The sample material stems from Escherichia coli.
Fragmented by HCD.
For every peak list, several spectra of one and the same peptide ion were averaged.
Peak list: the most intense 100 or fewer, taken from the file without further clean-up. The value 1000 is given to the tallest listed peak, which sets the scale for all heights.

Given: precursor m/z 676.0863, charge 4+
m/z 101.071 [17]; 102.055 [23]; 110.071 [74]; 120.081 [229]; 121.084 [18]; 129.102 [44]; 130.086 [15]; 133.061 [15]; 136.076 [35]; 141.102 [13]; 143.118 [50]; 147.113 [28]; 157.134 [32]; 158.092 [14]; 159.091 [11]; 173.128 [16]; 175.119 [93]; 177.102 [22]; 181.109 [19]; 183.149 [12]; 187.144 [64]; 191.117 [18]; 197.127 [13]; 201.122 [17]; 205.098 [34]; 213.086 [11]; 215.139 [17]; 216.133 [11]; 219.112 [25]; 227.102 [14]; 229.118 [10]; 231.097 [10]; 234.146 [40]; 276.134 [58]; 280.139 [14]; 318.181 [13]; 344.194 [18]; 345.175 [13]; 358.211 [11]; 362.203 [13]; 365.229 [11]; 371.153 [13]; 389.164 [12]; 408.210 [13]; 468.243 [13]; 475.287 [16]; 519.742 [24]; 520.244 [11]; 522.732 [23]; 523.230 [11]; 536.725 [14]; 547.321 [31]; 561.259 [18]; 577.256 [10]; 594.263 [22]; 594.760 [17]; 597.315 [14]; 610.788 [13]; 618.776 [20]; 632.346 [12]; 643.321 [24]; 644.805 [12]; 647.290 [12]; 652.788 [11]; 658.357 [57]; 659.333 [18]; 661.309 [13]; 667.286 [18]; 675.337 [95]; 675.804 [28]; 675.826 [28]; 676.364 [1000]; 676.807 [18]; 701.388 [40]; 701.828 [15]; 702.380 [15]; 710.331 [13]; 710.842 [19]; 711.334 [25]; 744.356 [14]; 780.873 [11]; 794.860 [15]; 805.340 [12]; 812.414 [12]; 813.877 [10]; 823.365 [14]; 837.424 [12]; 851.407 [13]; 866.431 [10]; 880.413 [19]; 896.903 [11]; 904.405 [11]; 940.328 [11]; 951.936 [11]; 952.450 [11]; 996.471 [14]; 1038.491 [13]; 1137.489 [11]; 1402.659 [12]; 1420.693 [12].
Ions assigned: [(147.11, "y1"), (234.15, "y2"), (362.20, "y3"), (475.29, "y4"), (701.39, "y6"), (1038.49, "y9"), (519.74, "y9^2"), (577.26, "y10^2"), (1420.69, "y13"), (710.84, "y13^2"), (904.41, "y17^2"), (996.47, "y19^2"), (710.33, "y20^3"), (318.18, "b3"), (129.10, "y1-H2O"), (130.09, "y1-NH3"), (216.13, "y2-H2O"), (344.19, "y3-H2O"), (345.18, "y3-NH3"), (1402.66, "y13-H2O"), (701.83, "y13-H2O^2"), (780.87, "y15-H2O^2"), (951.94, "y18-H2O^2"), (952.45, "y18-NH3^2"), (597.32, "b12-NH3^2"), (143.12, "a2"), (276.13, "int GFA"), (280.14, "int AHA"), (468.24, "int PELQ"), (101.07, "imm Q"), (102.06, "imm E"), (110.07, "imm H"), (120.08, "imm F"), (121.08, "imm F M+1"), (520.24, "y9^2 M+1"), (702.38, "y6 M+1"), (711.33, "y13^2 M+1")]
Peptide candidates:
1. LGFAIAHALDNSAPAVDGIEPELQSK, carrying a potassium ion in place of a proton (+37.956 Da) at an undetermined site | 90%
Species: Escherichia coli